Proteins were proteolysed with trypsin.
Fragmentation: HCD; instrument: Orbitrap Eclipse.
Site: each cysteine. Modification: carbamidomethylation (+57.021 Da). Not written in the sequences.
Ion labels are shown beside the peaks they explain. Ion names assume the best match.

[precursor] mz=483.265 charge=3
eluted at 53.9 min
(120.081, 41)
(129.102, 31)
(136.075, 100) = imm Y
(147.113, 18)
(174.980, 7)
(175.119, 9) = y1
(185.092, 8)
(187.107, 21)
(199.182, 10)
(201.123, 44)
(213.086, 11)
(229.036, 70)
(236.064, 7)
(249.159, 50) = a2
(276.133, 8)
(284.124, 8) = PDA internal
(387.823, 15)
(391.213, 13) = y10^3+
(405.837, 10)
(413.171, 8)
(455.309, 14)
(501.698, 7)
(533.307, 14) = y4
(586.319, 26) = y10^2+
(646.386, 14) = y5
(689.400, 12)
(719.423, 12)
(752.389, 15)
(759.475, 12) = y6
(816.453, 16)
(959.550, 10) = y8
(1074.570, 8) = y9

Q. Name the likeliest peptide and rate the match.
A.
  LYPDAEIIKTER (0.99)